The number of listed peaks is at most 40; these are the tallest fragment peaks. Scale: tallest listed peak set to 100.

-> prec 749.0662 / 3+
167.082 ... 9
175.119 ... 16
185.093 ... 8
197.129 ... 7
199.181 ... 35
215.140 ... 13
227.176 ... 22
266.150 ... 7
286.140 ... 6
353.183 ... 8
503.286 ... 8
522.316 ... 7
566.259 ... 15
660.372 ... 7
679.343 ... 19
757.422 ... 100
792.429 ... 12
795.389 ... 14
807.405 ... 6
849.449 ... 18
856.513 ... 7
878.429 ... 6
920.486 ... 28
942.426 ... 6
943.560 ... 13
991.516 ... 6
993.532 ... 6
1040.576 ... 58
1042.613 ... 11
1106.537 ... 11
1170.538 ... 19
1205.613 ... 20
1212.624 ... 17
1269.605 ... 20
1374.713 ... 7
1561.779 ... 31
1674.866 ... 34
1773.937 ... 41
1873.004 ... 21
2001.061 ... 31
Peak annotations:
  757.42 y7
  1040.58 y10
  199.18 internal-IL-CO
  920.49 b9
  227.18 internal-IL
  1205.61 b12
  679.34 b6
  849.45 b8
  1212.62 y12
  175.12 y1
  566.26 b5
  792.43 b7
  167.08 internal-PS-H2O
  185.09 internal-PS
  660.37 y6
  197.13 internal-VP
  286.14 internal-IGD
Leading candidate: EHDAILLGAIGDPSVPSGVLER
Match probability: 0.90
Calculated mass: 2244.1750 Da; Precursor neutral mass: 2244.177 Da; Order taken from the database: E1-I5, G11-D12, P13-V15, S17-E21

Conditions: Taxonomy: Streptomyces rimosus subsp. rimosus. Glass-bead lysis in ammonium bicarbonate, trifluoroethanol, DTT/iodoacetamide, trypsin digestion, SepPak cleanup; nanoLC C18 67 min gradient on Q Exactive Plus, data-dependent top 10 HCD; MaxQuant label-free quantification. The sample: material: cells. Proteolysis was carried out with trypsin. The peak lists were processed by MaxQuant, which moves fragments of known charge to their 1+ m/z.